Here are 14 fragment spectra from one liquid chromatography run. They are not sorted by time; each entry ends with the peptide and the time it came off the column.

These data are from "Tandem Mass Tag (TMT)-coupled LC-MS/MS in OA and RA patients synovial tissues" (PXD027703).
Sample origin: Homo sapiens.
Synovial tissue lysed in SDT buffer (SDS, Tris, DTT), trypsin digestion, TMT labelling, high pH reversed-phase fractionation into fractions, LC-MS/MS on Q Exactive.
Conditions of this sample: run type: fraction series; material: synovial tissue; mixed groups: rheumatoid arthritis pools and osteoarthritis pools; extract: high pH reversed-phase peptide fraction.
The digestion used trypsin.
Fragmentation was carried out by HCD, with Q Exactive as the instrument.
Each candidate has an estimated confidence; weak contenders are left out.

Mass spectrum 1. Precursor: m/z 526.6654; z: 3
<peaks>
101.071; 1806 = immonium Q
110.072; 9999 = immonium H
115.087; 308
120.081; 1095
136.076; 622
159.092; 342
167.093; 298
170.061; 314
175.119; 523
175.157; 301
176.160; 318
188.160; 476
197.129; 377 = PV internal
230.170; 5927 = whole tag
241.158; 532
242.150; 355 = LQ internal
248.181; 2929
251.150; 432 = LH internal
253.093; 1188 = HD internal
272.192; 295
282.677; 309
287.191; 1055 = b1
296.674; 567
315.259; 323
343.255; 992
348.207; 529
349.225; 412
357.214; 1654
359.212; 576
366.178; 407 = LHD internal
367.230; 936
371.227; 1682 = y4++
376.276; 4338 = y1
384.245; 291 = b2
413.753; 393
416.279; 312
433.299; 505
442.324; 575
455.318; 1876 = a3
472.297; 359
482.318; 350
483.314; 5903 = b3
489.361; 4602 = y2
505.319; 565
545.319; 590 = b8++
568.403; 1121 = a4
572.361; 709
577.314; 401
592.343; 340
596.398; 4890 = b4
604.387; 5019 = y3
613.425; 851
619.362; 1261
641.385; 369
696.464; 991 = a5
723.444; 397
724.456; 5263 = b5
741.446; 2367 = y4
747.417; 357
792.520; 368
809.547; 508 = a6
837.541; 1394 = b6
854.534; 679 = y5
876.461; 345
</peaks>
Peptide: (+229.16)-GPVLQLHDLK(+229.16) [0.99]
Eluted at 34.1 min

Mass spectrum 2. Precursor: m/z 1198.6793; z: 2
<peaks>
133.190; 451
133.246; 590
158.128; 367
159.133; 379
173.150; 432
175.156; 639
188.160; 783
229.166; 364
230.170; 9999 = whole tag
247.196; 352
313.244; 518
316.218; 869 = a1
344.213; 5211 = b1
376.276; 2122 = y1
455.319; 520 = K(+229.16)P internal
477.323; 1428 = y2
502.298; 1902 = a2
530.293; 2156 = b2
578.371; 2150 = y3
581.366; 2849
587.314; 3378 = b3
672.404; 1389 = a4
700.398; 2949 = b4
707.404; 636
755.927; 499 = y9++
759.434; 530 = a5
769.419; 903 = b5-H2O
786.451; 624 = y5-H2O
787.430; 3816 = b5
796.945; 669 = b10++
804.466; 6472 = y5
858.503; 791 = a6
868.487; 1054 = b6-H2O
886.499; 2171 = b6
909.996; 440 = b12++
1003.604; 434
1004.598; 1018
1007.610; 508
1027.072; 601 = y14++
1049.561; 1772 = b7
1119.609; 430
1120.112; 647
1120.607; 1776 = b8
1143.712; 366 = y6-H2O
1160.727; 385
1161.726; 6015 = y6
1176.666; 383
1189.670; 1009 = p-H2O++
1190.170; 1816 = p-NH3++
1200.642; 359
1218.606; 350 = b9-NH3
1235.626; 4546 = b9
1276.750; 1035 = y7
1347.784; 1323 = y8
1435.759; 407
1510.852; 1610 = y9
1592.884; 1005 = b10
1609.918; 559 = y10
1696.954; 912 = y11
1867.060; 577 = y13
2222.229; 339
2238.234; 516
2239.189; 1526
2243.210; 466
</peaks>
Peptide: (+229.16)-NWGLSVYADK(+229.16)PETTK(+229.16) [0.99]
Eluted at 35.9 min

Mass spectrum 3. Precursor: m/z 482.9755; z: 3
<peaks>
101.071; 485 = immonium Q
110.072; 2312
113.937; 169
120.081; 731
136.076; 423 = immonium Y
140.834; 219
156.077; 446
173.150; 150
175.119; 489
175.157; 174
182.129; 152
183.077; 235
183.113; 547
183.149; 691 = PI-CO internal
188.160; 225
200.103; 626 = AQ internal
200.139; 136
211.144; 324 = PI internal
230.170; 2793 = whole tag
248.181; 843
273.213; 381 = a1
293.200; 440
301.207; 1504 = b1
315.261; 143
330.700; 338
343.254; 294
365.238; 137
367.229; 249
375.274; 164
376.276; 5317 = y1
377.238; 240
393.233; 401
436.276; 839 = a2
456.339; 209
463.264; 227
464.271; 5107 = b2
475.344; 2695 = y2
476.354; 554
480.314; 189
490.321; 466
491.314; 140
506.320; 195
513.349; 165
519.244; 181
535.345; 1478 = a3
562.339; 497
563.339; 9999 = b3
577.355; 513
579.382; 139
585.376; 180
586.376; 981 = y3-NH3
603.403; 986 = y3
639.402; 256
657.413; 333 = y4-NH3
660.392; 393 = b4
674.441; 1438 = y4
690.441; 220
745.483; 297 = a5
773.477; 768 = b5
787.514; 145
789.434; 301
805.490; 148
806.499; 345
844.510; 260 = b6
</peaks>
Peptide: (+229.16)-AYVPIAQVK(+229.16) [0.99]
Eluted at 32.5 min

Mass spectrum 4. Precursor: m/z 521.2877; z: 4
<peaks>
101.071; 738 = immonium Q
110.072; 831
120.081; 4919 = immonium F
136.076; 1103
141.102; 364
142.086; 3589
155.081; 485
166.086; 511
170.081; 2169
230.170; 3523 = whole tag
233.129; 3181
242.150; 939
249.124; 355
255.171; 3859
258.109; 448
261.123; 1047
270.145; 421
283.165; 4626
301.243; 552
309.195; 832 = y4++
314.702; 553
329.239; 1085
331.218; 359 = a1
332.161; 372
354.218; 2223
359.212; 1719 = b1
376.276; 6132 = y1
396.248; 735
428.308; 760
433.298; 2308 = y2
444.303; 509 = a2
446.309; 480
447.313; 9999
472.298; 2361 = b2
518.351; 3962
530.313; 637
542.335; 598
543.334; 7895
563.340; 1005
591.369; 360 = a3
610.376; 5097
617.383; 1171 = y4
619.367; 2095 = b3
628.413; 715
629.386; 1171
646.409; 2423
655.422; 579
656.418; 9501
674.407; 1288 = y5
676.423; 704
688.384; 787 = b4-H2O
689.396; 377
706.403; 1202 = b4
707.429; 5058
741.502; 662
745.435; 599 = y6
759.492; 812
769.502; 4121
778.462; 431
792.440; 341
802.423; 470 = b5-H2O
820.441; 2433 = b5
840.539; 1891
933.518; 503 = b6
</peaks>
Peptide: (+229.16)-ELFSNLQEFAGPSGK(+229.16) [0.99]
Eluted at 46.6 min

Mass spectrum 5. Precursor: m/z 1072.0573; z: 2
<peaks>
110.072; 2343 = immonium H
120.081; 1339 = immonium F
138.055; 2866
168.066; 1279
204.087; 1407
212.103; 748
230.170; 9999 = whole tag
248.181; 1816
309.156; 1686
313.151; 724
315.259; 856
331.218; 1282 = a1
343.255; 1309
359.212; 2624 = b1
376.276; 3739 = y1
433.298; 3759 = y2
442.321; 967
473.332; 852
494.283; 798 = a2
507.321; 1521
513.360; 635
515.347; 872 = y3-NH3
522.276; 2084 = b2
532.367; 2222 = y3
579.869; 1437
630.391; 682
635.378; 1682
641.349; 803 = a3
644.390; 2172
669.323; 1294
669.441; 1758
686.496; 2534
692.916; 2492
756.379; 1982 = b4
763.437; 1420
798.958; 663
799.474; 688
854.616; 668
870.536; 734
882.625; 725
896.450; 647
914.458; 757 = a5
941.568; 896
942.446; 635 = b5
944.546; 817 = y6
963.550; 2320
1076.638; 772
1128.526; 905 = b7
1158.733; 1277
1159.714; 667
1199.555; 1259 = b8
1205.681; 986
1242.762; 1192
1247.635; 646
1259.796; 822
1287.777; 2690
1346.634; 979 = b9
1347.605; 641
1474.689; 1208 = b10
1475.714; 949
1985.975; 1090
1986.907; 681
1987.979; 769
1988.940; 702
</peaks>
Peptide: (+229.16)-EYFSWEGAFQHVGK(+229.16) [0.99]
Eluted at 46.1 min

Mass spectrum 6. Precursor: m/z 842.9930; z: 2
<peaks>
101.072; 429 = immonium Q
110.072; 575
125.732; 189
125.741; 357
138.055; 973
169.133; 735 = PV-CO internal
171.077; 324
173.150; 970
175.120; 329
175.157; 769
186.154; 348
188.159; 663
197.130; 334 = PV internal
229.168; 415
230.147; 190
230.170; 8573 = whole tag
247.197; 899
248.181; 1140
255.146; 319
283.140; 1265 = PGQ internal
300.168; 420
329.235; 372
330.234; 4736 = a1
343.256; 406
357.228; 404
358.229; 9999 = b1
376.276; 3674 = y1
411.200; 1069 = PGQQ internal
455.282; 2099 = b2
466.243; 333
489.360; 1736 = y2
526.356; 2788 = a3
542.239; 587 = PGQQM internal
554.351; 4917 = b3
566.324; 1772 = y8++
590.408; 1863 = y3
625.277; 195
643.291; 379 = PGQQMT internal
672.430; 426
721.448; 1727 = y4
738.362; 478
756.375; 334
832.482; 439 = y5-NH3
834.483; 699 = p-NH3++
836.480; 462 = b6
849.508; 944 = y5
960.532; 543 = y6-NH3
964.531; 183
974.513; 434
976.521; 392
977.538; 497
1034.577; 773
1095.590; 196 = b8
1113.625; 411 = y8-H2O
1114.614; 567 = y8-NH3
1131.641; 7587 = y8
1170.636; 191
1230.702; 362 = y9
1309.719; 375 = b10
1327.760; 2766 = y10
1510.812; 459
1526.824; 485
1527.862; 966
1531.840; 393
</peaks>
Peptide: (+229.16)-QPVPGQQMTLK(+229.16) [0.99]
Eluted at 28.7 min

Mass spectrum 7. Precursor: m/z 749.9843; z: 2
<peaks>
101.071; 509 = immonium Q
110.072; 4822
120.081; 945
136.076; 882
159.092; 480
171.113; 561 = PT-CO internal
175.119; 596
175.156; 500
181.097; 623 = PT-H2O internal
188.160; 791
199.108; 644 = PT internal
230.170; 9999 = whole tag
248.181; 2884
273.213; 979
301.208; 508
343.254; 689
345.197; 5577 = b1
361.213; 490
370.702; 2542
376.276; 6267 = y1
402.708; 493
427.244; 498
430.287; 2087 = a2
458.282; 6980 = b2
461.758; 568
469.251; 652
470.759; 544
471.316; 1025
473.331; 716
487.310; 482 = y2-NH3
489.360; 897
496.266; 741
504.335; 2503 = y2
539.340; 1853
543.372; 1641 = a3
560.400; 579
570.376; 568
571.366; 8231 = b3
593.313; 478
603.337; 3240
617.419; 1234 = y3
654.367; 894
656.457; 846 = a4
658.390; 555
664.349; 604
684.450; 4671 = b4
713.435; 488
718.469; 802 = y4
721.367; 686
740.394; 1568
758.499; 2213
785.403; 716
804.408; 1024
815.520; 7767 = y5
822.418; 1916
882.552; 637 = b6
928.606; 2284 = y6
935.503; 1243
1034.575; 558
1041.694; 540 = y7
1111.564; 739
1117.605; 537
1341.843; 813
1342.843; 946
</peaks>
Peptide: (+229.16)-DLILPTIQK(+229.16) [0.99]
Eluted at 41.6 min

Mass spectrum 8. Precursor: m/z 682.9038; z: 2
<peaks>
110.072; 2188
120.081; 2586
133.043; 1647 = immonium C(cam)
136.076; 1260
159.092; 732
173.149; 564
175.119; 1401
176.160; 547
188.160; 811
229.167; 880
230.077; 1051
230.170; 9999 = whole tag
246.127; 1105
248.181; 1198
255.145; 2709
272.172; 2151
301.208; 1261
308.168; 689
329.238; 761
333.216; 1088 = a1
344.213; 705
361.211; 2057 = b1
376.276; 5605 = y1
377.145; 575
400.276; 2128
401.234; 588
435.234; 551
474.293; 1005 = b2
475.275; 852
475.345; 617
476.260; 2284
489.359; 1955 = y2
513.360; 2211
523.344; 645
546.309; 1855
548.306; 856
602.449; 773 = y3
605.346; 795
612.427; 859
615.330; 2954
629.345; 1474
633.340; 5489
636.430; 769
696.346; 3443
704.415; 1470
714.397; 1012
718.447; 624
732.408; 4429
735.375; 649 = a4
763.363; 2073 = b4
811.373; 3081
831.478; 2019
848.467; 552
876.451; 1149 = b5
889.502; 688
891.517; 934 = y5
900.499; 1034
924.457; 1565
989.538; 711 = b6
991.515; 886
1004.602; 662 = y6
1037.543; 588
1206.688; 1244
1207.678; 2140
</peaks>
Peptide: (+229.16)-MLC(+57.02)EILK(+229.16) [0.95]
Eluted at 44.5 min

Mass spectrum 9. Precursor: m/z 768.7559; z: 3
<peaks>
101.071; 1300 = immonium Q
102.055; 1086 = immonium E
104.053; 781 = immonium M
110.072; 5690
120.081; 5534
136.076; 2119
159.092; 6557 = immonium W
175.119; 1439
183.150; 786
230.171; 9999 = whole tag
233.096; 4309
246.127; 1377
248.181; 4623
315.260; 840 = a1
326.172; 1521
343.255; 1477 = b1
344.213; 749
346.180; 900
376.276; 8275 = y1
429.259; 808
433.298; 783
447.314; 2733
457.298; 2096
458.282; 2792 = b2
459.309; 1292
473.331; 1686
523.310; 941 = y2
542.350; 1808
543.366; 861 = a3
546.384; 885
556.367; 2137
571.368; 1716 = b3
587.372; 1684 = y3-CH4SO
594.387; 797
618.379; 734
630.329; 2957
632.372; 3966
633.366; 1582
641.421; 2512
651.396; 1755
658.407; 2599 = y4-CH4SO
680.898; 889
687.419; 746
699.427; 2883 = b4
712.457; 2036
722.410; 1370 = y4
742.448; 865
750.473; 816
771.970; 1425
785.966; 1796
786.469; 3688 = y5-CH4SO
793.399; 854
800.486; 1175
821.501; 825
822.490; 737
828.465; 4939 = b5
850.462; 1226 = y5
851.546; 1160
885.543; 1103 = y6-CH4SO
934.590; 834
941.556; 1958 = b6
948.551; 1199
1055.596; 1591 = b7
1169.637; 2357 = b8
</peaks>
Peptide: (+229.16)-LDLQEINNWVQAQM(+15.99)K(+229.16) [0.99]
Eluted at 51.4 min

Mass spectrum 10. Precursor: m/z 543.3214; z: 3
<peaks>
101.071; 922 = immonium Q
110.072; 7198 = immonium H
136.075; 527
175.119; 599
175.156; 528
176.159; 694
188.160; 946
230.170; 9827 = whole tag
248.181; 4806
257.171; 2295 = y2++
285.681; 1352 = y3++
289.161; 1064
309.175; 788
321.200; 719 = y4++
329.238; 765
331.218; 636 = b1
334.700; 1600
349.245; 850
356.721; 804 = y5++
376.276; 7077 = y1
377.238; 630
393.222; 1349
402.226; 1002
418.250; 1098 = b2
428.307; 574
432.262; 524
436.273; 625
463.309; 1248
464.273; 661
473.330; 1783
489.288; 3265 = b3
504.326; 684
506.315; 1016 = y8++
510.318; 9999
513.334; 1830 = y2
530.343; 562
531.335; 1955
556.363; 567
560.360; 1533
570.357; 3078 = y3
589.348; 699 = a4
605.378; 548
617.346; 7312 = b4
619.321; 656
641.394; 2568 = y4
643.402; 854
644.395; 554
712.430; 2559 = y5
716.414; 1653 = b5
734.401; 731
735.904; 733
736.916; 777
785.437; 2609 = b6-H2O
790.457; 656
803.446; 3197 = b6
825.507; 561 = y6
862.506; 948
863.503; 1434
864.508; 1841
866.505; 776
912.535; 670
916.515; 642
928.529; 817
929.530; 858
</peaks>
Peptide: (+229.16)-TSAQVSLAAGHK(+229.16) [0.99]
Eluted at 21.6 min

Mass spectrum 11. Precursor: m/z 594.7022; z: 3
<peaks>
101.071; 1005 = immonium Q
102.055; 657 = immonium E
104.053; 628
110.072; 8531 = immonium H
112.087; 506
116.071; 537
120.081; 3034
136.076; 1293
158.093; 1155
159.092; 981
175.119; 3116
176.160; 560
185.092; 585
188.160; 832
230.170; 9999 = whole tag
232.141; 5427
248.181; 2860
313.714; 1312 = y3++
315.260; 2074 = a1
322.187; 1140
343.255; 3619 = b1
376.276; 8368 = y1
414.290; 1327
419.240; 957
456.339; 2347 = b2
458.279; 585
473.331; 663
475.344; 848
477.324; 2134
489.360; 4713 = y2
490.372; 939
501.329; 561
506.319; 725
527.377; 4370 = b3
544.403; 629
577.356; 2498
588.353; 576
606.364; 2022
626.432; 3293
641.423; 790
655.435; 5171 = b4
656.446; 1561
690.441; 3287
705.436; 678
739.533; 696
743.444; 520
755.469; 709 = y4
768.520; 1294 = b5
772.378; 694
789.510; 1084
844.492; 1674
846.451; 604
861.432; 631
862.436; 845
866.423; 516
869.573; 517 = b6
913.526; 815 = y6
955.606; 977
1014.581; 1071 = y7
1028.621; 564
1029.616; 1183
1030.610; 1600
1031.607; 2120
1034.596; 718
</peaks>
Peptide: (+229.16)-ILAQITGTEHLK(+229.16) [0.99]
Eluted at 40.1 min

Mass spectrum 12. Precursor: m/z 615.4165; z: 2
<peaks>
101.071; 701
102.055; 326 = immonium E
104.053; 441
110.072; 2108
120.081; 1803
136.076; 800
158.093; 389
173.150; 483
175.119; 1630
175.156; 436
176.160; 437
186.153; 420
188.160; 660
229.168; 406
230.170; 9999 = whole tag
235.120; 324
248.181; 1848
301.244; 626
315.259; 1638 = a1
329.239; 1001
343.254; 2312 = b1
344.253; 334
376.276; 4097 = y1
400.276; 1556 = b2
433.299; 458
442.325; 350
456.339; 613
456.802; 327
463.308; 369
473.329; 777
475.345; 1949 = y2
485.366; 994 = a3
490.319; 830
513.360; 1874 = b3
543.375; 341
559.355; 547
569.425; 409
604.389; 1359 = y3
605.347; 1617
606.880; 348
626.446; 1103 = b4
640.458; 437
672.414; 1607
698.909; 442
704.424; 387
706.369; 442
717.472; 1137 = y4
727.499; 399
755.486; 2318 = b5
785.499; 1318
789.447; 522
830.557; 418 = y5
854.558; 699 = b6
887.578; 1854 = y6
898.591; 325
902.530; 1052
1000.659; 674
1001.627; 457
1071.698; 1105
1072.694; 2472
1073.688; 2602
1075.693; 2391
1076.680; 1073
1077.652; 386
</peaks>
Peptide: (+229.16)-LGLLEVK(+229.16) [0.99]
Eluted at 41.2 min

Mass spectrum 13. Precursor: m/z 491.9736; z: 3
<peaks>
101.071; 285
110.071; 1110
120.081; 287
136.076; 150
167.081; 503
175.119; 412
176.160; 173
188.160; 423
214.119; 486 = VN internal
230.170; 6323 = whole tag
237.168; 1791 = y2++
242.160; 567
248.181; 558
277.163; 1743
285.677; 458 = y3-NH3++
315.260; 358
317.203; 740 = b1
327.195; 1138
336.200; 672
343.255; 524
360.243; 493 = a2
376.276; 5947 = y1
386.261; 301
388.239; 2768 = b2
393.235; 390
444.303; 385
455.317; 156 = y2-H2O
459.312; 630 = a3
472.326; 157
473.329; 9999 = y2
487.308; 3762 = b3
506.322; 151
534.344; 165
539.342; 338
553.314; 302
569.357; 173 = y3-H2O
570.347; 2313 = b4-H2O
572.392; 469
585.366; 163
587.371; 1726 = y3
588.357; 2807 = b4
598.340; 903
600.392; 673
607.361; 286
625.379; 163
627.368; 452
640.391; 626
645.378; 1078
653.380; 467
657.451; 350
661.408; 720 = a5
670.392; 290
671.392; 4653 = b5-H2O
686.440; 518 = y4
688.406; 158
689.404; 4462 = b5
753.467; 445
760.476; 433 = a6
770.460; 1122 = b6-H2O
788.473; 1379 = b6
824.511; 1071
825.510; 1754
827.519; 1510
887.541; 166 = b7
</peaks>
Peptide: (+229.16)-SAVTTVVNPK(+229.16) [0.99]
Eluted at 25.4 min

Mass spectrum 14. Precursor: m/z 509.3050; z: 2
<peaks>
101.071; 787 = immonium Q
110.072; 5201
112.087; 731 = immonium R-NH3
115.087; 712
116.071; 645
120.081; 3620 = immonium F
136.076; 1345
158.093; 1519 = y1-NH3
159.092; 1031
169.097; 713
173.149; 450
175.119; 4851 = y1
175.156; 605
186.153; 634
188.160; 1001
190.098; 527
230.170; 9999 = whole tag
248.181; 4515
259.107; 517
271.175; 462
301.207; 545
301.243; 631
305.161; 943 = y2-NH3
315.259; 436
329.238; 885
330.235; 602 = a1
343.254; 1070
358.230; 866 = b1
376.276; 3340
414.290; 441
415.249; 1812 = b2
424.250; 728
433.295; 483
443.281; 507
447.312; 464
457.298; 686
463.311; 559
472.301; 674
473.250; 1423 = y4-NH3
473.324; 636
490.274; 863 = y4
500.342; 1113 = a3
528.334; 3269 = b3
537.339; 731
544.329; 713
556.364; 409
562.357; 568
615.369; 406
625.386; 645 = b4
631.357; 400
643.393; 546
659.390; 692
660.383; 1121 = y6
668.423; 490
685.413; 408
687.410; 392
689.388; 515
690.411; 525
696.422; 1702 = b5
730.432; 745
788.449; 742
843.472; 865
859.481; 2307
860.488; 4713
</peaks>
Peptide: (+229.16)-QGLPAFR [0.99]
Eluted at 29.4 min